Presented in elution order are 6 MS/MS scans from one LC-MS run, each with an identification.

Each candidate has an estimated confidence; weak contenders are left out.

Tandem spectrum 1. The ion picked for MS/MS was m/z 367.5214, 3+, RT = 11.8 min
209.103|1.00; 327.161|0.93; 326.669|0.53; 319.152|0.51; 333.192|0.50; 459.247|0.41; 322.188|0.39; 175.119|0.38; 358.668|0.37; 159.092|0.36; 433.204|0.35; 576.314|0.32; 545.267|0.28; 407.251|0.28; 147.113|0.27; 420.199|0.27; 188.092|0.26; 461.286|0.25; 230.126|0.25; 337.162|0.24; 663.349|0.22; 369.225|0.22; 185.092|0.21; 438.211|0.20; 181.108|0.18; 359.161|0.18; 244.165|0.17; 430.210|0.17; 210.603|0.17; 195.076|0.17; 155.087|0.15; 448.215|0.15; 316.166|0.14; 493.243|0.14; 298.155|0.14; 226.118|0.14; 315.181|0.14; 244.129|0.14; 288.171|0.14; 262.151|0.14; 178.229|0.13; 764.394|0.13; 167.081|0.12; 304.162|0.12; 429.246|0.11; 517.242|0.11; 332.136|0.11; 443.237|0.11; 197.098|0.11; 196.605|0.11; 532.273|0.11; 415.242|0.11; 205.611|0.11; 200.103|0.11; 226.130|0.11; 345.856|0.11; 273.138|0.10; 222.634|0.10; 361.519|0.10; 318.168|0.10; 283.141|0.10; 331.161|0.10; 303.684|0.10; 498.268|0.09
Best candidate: HAQTSDKWK, probability 0.99
Molecular formula: C48H73N15O15
Order not fixed by the main ion series: H1-A2
Fragment annotation:
209.103|1.00 "b2"; 327.161|0.93 "n/a"; 326.669|0.53 "n/a"; 319.152|0.51 "b3-18"; 333.192|0.50 "y2"; 459.247|0.41 "n/a"; 322.188|0.39 "n/a"; 175.119|0.38 "n/a"; 358.668|0.37 "n/a"; 159.092|0.36 "imm. W"; 433.204|0.35 "n/a"; 576.314|0.32 "y4"; 545.267|0.28 "n/a"; 407.251|0.28 "n/a"; 147.113|0.27 "y1"; 420.199|0.27 "b4-18"; 188.092|0.26 "n/a"; 461.286|0.25 "y3"; 230.126|0.25 "n/a"; 337.162|0.24 "b3"; 663.349|0.22 "y5"; 369.225|0.22 "n/a"; 185.092|0.21 "n/a"; 438.211|0.20 "b4"; 181.108|0.18 "a2"; 359.161|0.18 "n/a"; 244.165|0.17 "n/a"; 430.210|0.17 "internal-DKW"; 210.603|0.17 "b4-18(2+)"; 195.076|0.17 "n/a"; 155.087|0.15 "n/a"; 448.215|0.15 "n/a"; 316.166|0.14 "y2-17"; 493.243|0.14 "n/a"; 298.155|0.14 "y7(3+)"; 226.118|0.14 "n/a"; 315.181|0.14 "y2-18"; 244.129|0.14 "n/a"; 288.171|0.14 "n/a"; 262.151|0.14 "n/a"; 178.229|0.13 "n/a"; 764.394|0.13 "y6"; 167.081|0.12 "n/a"; 304.162|0.12 "n/a"; 429.246|0.11 "n/a"; 517.242|0.11 "internal-SDKW"; 332.136|0.11 "n/a"; 443.237|0.11 "n/a"; 197.098|0.11 "n/a"; 196.605|0.11 "n/a"; 532.273|0.11 "n/a"; 415.242|0.11 "n/a"; 205.611|0.11 "n/a"; 200.103|0.11 "n/a"; 226.130|0.11 "n/a"; 345.856|0.11 "n/a"; 273.138|0.10 "n/a"; 222.634|0.10 "y3-17(2+)"; 361.519|0.10 "precursor-18(3+)"; 318.168|0.10 "n/a"; 283.141|0.10 "n/a"; 331.161|0.10 "internal-SDK"; 303.684|0.10 "n/a"; 498.268|0.09 "n/a"

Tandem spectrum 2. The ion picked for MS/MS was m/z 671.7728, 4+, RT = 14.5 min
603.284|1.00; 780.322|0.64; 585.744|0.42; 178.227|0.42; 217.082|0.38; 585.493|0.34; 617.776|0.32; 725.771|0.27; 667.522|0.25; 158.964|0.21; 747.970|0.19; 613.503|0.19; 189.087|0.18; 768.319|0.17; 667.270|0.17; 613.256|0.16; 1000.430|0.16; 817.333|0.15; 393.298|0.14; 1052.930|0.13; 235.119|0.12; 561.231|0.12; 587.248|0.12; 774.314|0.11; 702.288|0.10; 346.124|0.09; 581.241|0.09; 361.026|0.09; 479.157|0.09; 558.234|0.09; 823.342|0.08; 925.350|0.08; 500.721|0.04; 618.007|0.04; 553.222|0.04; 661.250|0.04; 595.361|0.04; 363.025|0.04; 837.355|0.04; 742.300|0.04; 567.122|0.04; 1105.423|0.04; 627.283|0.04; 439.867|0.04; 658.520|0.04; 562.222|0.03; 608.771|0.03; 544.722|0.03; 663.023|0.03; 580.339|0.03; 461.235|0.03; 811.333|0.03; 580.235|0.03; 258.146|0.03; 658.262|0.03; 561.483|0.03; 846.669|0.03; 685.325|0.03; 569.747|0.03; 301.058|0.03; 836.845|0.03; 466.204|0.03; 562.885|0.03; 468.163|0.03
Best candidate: SEEPHSEESHGDEPHGEESHGQEK, probability 0.99
Molecular formula: C107H154N34O48
Order not fixed by the main ion series: S1-E2, G11-D12, P14-H15, G16-E18, S19-H20, G21-E23
Fragment annotation:
603.284|1.00 "n/a"; 780.322|0.64 "y21(3+)"; 585.744|0.42 "y21(4+) M+1"; 178.227|0.42 "n/a"; 217.082|0.38 "b2"; 585.493|0.34 "y21(4+)"; 617.776|0.32 "y11(2+)"; 725.771|0.27 "b13(2+)"; 667.522|0.25 "precursor-17(4+)"; 158.964|0.21 "n/a"; 747.970|0.19 "y20(3+)"; 613.503|0.19 "n/a"; 189.087|0.18 "a2"; 768.319|0.17 "y14(2+)"; 667.270|0.17 "b6"; 613.256|0.16 "n/a"; 1000.430|0.16 "y9"; 817.333|0.15 "n/a"; 393.298|0.14 "n/a"; 1052.930|0.13 "y19(2+)"; 235.119|0.12 "internal-PH"; 561.231|0.12 "n/a"; 587.248|0.12 "y16(3+)"; 774.314|0.11 "n/a"; 702.288|0.10 "y19(3+)"; 346.124|0.09 "b3"; 581.241|0.09 "n/a"; 361.026|0.09 "n/a"; 479.157|0.09 "n/a"; 558.234|0.09 "y15(3+)"; 823.342|0.08 "y22(3+)"; 925.350|0.08 "b8"; 500.721|0.04 "y9(2+)"; 618.007|0.04 "n/a"; 553.222|0.04 "n/a"; 661.250|0.04 "b12(2+)"; 595.361|0.04 "n/a"; 363.025|0.04 "n/a"; 837.355|0.04 "n/a"; 742.300|0.04 "n/a"; 567.122|0.04 "n/a"; 1105.423|0.04 "n/a"; 627.283|0.04 "n/a"; 439.867|0.04 "n/a"; 658.520|0.04 "n/a"; 562.222|0.03 "b15(3+)"; 608.771|0.03 "y11-18(2+)"; 544.722|0.03 "n/a"; 663.023|0.03 "n/a"; 580.339|0.03 "n/a"; 461.235|0.03 "y4"; 811.333|0.03 "n/a"; 580.235|0.03 "b5"; 258.146|0.03 "y2-18"; 658.262|0.03 "n/a"; 561.483|0.03 "n/a"; 846.669|0.03 "b23(3+)"; 685.325|0.03 "y6"; 569.747|0.03 "n/a"; 301.058|0.03 "n/a"; 836.845|0.03 "y15(2+)"; 466.204|0.03 "n/a"; 562.885|0.03 "n/a"; 468.163|0.03 "n/a"

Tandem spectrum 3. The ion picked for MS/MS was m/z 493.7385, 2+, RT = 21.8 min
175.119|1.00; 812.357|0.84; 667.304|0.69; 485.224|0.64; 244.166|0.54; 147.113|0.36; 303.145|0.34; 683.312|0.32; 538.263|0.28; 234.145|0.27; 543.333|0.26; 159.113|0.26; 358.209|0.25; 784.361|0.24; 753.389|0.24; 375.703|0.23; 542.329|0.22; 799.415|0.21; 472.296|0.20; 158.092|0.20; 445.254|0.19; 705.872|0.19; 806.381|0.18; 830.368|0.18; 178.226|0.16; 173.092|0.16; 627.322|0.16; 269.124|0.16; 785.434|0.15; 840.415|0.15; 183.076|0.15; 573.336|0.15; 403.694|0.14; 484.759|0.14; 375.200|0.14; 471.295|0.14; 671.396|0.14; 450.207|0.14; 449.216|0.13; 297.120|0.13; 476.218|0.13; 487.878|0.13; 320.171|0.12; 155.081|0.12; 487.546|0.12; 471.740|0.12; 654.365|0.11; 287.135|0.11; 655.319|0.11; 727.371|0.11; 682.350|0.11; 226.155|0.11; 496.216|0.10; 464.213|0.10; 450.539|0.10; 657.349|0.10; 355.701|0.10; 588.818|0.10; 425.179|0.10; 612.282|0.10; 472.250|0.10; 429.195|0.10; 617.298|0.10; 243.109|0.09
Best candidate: YREYAER, probability 0.99
Molecular formula: C43H63N13O14
Order not fixed by the main ion series: Y1-R2
Fragment annotation:
175.119|1.00 "y1"; 812.357|0.84 "b6"; 667.304|0.69 "y5"; 485.224|0.64 "precursor-17(2+)"; 244.166|0.54 "n/a"; 147.113|0.36 "n/a"; 303.145|0.34 "b2-17"; 683.312|0.32 "b5"; 538.263|0.28 "y4"; 234.145|0.27 "n/a"; 543.333|0.26 "n/a"; 159.113|0.26 "n/a"; 358.209|0.25 "n/a"; 784.361|0.24 "a6"; 753.389|0.24 "n/a"; 375.703|0.23 "n/a"; 542.329|0.22 "n/a"; 799.415|0.21 "n/a"; 472.296|0.20 "n/a"; 158.092|0.20 "y1-17"; 445.254|0.19 "n/a"; 705.872|0.19 "n/a"; 806.381|0.18 "y6-17"; 830.368|0.18 "n/a"; 178.226|0.16 "n/a"; 173.092|0.16 "n/a"; 627.322|0.16 "n/a"; 269.124|0.16 "n/a"; 785.434|0.15 "n/a"; 840.415|0.15 "n/a"; 183.076|0.15 "n/a"; 573.336|0.15 "n/a"; 403.694|0.14 "y6-17(2+)"; 484.759|0.14 "n/a"; 375.200|0.14 "y3"; 471.295|0.14 "n/a"; 671.396|0.14 "n/a"; 450.207|0.14 "n/a"; 449.216|0.13 "b3"; 297.120|0.13 "n/a"; 476.218|0.13 "n/a"; 487.878|0.13 "n/a"; 320.171|0.12 "b2"; 155.081|0.12 "n/a"; 487.546|0.12 "n/a"; 471.740|0.12 "n/a"; 654.365|0.11 "n/a"; 287.135|0.11 "y2-17"; 655.319|0.11 "a5"; 727.371|0.11 "n/a"; 682.350|0.11 "n/a"; 226.155|0.11 "n/a"; 496.216|0.10 "n/a"; 464.213|0.10 "n/a"; 450.539|0.10 "n/a"; 657.349|0.10 "n/a"; 355.701|0.10 "n/a"; 588.818|0.10 "n/a"; 425.179|0.10 "n/a"; 612.282|0.10 "b4"; 472.250|0.10 "n/a"; 429.195|0.10 "n/a"; 617.298|0.10 "n/a"; 243.109|0.09 "n/a"

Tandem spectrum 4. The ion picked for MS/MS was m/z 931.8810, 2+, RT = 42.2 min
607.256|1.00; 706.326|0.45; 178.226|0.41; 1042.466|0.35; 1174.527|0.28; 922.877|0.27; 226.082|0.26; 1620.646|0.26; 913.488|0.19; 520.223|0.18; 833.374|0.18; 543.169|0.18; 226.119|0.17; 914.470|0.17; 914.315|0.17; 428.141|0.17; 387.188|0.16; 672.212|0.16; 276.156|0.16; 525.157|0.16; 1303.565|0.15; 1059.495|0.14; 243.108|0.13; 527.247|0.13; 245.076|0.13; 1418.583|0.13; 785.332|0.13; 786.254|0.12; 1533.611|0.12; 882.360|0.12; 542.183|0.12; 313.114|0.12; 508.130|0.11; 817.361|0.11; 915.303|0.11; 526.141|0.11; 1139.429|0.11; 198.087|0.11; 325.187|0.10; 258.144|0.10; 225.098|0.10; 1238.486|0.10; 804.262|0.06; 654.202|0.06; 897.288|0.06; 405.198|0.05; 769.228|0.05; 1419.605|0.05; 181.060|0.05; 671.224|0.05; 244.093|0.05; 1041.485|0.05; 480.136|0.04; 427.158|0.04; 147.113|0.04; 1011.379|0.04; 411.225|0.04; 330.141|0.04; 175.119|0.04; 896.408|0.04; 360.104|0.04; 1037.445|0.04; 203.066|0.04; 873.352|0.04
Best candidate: QNSDDEDQPQVSDEEK, probability 0.99
Molecular formula: C72H111N21O37
Order not fixed by the main ion series: Q1-N2, Q8-Q10
Fragment annotation:
607.256|1.00 "y5"; 706.326|0.45 "y6"; 178.226|0.41 "n/a"; 1042.466|0.35 "y9-17"; 1174.527|0.28 "y10"; 922.877|0.27 "precursor-18(2+)"; 226.082|0.26 "b2-17"; 1620.646|0.26 "y14"; 913.488|0.19 "n/a"; 520.223|0.18 "y4"; 833.374|0.18 "n/a"; 543.169|0.18 "b5-17"; 226.119|0.17 "internal-QP"; 914.470|0.17 "n/a"; 914.315|0.17 "b8-18"; 428.141|0.17 "b4-17"; 387.188|0.16 "y3-18"; 672.212|0.16 "b6-17"; 276.156|0.16 "y2"; 525.157|0.16 "n/a"; 1303.565|0.15 "y11"; 1059.495|0.14 "y9"; 243.108|0.13 "b2"; 527.247|0.13 "internal-PQVSD"; 245.076|0.13 "internal-DE"; 1418.583|0.13 "y12"; 785.332|0.13 "n/a"; 786.254|0.12 "b7-18"; 1533.611|0.12 "y13"; 882.360|0.12 "n/a"; 542.183|0.12 "b5-18"; 313.114|0.12 "b3-17"; 508.130|0.11 "n/a"; 817.361|0.11 "y7-17"; 915.303|0.11 "b8-17"; 526.141|0.11 "n/a"; 1139.429|0.11 "b10-18"; 198.087|0.11 "n/a"; 325.187|0.10 "internal-PQV"; 258.144|0.10 "y2-18"; 225.098|0.10 "b2-18"; 1238.486|0.10 "b11-18"; 804.262|0.06 "b7"; 654.202|0.06 "n/a"; 897.288|0.06 "n/a"; 405.198|0.05 "y3"; 769.228|0.05 "n/a"; 1419.605|0.05 "n/a"; 181.060|0.05 "n/a"; 671.224|0.05 "b6-18"; 244.093|0.05 "internal-DQ"; 1041.485|0.05 "y9-18"; 480.136|0.04 "n/a"; 427.158|0.04 "b4-18"; 147.113|0.04 "y1"; 1011.379|0.04 "n/a"; 411.225|0.04 "n/a"; 330.141|0.04 "b3"; 175.119|0.04 "n/a"; 896.408|0.04 "n/a"; 360.104|0.04 "internal-DDE"; 1037.445|0.04 "n/a"; 203.066|0.04 "internal-SD"; 873.352|0.04 "n/a"

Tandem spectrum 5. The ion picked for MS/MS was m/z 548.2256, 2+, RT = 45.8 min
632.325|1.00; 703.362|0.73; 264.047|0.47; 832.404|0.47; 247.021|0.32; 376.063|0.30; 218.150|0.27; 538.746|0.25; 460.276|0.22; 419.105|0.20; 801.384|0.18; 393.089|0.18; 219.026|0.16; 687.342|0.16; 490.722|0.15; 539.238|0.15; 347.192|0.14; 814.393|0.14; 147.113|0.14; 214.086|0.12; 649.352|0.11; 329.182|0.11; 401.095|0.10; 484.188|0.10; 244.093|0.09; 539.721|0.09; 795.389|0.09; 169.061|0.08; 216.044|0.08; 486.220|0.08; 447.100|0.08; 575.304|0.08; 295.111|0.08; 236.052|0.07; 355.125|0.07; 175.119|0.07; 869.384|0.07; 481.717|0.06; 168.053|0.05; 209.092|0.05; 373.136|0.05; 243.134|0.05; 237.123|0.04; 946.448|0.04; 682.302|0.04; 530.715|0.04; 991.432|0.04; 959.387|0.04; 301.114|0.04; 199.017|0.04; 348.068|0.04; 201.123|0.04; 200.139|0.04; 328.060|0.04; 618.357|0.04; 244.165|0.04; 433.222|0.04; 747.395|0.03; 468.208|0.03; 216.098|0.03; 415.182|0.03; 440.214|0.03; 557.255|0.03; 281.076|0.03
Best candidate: C(+45.99)NEAGDIEAK, probability 0.99
Molecular formula: C42H70N12O18S2
Order not fixed by the main ion series: none
Fragment annotation:
632.325|1.00 "y6"; 703.362|0.73 "y7"; 264.047|0.47 "b2"; 832.404|0.47 "y8"; 247.021|0.32 "b2-17"; 376.063|0.30 "b3-17"; 218.150|0.27 "y2"; 538.746|0.25 "n/a"; 460.276|0.22 "y4"; 419.105|0.20 "n/a"; 801.384|0.18 "n/a"; 393.089|0.18 "b3"; 219.026|0.16 "n/a"; 687.342|0.16 "n/a"; 490.722|0.15 "n/a"; 539.238|0.15 "n/a"; 347.192|0.14 "y3"; 814.393|0.14 "y8-18"; 147.113|0.14 "y1"; 214.086|0.12 "n/a"; 649.352|0.11 "n/a"; 329.182|0.11 "y3-18"; 401.095|0.10 "n/a"; 484.188|0.10 "n/a"; 244.093|0.09 "internal-NE"; 539.721|0.09 "n/a"; 795.389|0.09 "n/a"; 169.061|0.08 "n/a"; 216.044|0.08 "n/a"; 486.220|0.08 "n/a"; 447.100|0.08 "b4-17"; 575.304|0.08 "y5"; 295.111|0.08 "n/a"; 236.052|0.07 "a2"; 355.125|0.07 "n/a"; 175.119|0.07 "n/a"; 869.384|0.07 "n/a"; 481.717|0.06 "n/a"; 168.053|0.05 "n/a"; 209.092|0.05 "n/a"; 373.136|0.05 "internal-EAGD"; 243.134|0.05 "internal-IE"; 237.123|0.04 "n/a"; 946.448|0.04 "y9"; 682.302|0.04 "n/a"; 530.715|0.04 "n/a"; 991.432|0.04 "n/a"; 959.387|0.04 "n/a"; 301.114|0.04 "n/a"; 199.017|0.04 "n/a"; 348.068|0.04 "n/a"; 201.123|0.04 "y2-17"; 200.139|0.04 "y2-18"; 328.060|0.04 "n/a"; 618.357|0.04 "n/a"; 244.165|0.04 "n/a"; 433.222|0.04 "n/a"; 747.395|0.03 "n/a"; 468.208|0.03 "n/a"; 216.098|0.03 "internal-NE-28"; 415.182|0.03 "internal-GDIE"; 440.214|0.03 "n/a"; 557.255|0.03 "n/a"; 281.076|0.03 "n/a"

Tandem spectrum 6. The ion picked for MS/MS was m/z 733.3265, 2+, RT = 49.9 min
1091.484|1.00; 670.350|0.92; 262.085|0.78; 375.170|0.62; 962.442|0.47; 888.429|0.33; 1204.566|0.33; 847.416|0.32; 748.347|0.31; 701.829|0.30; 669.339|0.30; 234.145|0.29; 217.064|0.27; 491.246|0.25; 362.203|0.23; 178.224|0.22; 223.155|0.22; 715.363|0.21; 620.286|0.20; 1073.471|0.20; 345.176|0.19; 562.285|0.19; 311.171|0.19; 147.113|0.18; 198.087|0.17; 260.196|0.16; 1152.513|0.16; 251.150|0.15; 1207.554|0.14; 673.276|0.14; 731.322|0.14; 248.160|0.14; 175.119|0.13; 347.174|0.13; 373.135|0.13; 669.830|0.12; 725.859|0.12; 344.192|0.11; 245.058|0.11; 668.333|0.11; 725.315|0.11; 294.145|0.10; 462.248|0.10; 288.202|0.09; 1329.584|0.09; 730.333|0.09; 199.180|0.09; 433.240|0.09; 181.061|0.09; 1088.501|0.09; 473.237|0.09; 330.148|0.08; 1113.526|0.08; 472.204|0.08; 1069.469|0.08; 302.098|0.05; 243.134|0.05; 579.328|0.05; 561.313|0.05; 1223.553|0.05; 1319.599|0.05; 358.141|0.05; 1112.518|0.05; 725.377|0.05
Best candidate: M(+15.99)NIEDVQEEQSK, probability 0.99
Molecular formula: C58H96N16O26S
Order not fixed by the main ion series: M1-N2
Fragment annotation:
1091.484|1.00 "y9"; 670.350|0.92 "n/a"; 262.085|0.78 "b2"; 375.170|0.62 "b3"; 962.442|0.47 "y8"; 888.429|0.33 "n/a"; 1204.566|0.33 "y10"; 847.416|0.32 "y7"; 748.347|0.31 "y6"; 701.829|0.30 "n/a"; 669.339|0.30 "n/a"; 234.145|0.29 "y2"; 217.064|0.27 "n/a"; 491.246|0.25 "y4"; 362.203|0.23 "y3"; 178.224|0.22 "n/a"; 223.155|0.22 "n/a"; 715.363|0.21 "n/a"; 620.286|0.20 "y5"; 1073.471|0.20 "y9-18"; 345.176|0.19 "y3-17"; 562.285|0.19 "n/a"; 311.171|0.19 "b3-64"; 147.113|0.18 "y1"; 198.087|0.17 "b2-64"; 260.196|0.16 "n/a"; 1152.513|0.16 "n/a"; 251.150|0.15 "n/a"; 1207.554|0.14 "n/a"; 673.276|0.14 "n/a"; 731.322|0.14 "y6-17"; 248.160|0.14 "n/a"; 175.119|0.13 "n/a"; 347.174|0.13 "a3"; 373.135|0.13 "n/a"; 669.830|0.12 "n/a"; 725.859|0.12 "n/a"; 344.192|0.11 "y3-18"; 245.058|0.11 "b2-17"; 668.333|0.11 "n/a"; 725.315|0.11 "n/a"; 294.145|0.10 "n/a"; 462.248|0.10 "n/a"; 288.202|0.09 "n/a"; 1329.584|0.09 "n/a"; 730.333|0.09 "y6-18"; 199.180|0.09 "n/a"; 433.240|0.09 "n/a"; 181.061|0.09 "n/a"; 1088.501|0.09 "n/a"; 473.237|0.09 "y4-18"; 330.148|0.08 "n/a"; 1113.526|0.08 "n/a"; 472.204|0.08 "internal-NIED"; 1069.469|0.08 "n/a"; 302.098|0.05 "n/a"; 243.134|0.05 "internal-IE"; 579.328|0.05 "n/a"; 561.313|0.05 "n/a"; 1223.553|0.05 "n/a"; 1319.599|0.05 "n/a"; 358.141|0.05 "b3-17"; 1112.518|0.05 "n/a"; 725.377|0.05 "n/a"
Probably mixed in: LIQSHPESAEDLK, charge 2, m/z 733.88; its peaks: y2 260.196, b5 579.328, y8 888.429, y10 1112.518, b11 1207.554

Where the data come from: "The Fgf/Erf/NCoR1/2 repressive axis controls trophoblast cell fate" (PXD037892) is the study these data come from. The sample was prepared from Mus musculus. Recorded for this sample: strain: TSGFP trophoblast stem cell line; material: trophoblast stem cells; genotype: Tbl1x-3xFlag overexpression; treatment: PD0325901; dose: 3 µM; extract: anti-FLAG co-immunoprecipitation of nuclear extract, on-bead digest; method: Orbitrap Fusion Lumos. Digestion was done with trypsin. Fragmentation mode: HCD.